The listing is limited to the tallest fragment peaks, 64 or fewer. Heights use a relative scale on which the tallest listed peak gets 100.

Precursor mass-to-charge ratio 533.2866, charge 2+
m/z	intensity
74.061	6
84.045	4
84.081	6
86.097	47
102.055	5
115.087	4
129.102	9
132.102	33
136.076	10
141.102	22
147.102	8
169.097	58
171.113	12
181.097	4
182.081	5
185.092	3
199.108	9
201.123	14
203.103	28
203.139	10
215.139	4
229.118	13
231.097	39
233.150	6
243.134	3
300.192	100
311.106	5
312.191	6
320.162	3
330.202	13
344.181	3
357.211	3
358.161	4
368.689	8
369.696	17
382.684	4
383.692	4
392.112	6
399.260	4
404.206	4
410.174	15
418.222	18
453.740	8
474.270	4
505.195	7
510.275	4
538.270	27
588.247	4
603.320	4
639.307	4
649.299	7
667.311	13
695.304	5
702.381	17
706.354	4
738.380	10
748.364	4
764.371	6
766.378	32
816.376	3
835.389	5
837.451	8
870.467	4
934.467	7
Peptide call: VEKM(+15.99)YVPAL (prob. 99%)
Modified residues: oxidation on M4
Formula: C49H80N10O14S
Theoretical neutral mass: 1064.5576 Da
Precursor error: +1.0 ppm
Intensity explained: 63%
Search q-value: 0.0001
Source protein: DNA topoisomerase 2-alpha (TOP2A, P11388)
Labelled peaks: 132.102 -> y_1 +L, 203.139 -> y_2 +A, 300.192 -> y_3 +P, 399.260 -> y_4 +V, 837.451 -> y_7 +KM(+15.99)Y, 229.118 -> b_2 +VE, 357.211 -> b_3 +K, 667.311 -> b_5 +M(+15.99)Y, 766.378 -> b_6 +V, 383.692 -> b_6(2+), 934.467 -> b_8 +PA, 649.299 -> b_5-18, 702.381 -> b_6-64, 748.364 -> b_6-18, 870.467 -> b_8-64, 201.123 -> a_2, 738.380 -> a_6, 141.102 -> int PA-28, 169.097 -> int PA, 311.106 -> int M(+15.99)Y, 410.174 -> int M(+15.99)YV, 538.270 -> int KM(+15.99)YV, 84.045 -> immonium E-18, 84.081 -> immonium K-17, 86.097 -> immonium L/I, 102.055 -> immonium E, 136.076 -> immonium Y

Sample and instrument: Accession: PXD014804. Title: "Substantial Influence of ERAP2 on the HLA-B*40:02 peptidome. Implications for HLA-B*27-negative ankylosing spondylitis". The sample was prepared from Homo sapiens. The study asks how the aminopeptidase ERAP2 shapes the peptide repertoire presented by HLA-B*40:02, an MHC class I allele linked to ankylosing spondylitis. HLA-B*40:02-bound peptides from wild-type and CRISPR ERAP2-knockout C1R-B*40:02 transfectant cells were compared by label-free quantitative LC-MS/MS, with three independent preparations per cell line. The sample: strain: HMy2.C1R transfected with HLA-B*40:02; material: B lymphoblastoid cells; extract: HLA class I-bound peptides (W6/32 immunoaffinity, acid elution). Sample preparation did not include digestion with a protease. The measurements used Q Exactive as the mass spectrometer and HCD for fragmentation.